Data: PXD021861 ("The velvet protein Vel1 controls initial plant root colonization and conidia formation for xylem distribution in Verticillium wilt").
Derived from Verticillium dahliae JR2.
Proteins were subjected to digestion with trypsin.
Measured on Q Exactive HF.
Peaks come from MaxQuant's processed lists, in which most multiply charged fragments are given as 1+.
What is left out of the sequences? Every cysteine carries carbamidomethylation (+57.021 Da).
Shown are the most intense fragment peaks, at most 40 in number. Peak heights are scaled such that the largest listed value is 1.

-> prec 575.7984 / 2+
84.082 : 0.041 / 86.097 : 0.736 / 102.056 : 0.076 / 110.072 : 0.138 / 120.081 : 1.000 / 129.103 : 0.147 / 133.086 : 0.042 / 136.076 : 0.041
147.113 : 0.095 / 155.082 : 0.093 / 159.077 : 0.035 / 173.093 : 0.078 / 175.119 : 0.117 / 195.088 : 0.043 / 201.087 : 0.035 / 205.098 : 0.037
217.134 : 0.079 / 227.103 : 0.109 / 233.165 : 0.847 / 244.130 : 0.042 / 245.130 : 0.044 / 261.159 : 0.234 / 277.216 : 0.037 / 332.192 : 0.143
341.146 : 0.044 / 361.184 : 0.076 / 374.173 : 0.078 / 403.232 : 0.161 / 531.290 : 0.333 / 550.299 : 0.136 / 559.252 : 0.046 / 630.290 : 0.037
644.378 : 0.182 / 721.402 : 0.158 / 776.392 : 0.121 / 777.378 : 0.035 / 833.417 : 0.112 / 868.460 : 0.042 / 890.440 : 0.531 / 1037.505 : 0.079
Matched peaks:
- Imm-K-NH3, 84.082
- Imm-L/I, 86.097
- Imm-E, 102.056
- Imm-F, 120.081
- y1-H2O, 129.103
- y1, 147.113
- internal-GP, 155.082
- internal-FG, 205.098
- internal-PE, 227.103
- a2, 233.165
- y2-NH3, 244.130
- b2, 261.159
- y3, 332.192
- internal-GGPE, 341.146
- internal-PEF, 374.173
- y4, 403.232
- y5, 550.299
- internal-PEFAAN, 630.290
- y7, 776.392
- y8, 833.417
- b9, 890.440
- y10, 1037.505
ID: LFGGPEFAANK (high)
Chemical formula: C54H79N13O15
Calculated monoisotopic mass: 1149.5819 Da
Bond coverage: 9 of 10